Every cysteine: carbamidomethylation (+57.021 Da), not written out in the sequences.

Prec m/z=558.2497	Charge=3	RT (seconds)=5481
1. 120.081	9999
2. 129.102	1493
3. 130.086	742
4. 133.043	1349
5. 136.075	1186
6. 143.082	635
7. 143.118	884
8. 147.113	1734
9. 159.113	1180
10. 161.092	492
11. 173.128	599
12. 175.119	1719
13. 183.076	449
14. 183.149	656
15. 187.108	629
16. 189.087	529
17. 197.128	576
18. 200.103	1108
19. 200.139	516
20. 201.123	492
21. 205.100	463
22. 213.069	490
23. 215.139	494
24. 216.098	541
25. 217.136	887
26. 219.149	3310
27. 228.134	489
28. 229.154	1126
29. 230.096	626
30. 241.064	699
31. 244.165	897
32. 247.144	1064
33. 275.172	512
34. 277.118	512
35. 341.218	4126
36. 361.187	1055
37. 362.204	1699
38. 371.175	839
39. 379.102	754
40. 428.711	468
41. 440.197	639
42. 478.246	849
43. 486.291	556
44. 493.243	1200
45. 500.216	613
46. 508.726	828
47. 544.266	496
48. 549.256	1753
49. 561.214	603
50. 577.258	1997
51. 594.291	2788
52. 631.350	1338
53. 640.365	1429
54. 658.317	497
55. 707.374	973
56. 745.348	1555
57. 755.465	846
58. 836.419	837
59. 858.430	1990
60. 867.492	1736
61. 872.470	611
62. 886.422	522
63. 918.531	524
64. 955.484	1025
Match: STQDEFEELTMSQK
Posterior probability: 0.99
Mods: none; Explained intensity: 32%
Peaks accounted for: 147.113 [y1], 275.172 [y2], 362.204 [y3], 493.243 [y4], 594.291 [y5], 707.374 [y6], 836.419 [y7], 189.087 [b2], 561.214 [b5], 129.102 [y1-H2O], 130.086 [y1-NH3], 161.092 [a2], 120.081 [F immonium]

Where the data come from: The sample was sourced from Homo sapiens. Sample details: strain: MOLM-14; material: cells; genotype: NRAS G12C; extract: multiplexed kinase inhibitor bead enrichment. Proteolysis: trypsin. The fragmentation method was HCD, and the measurements were made on Q Exactive HF.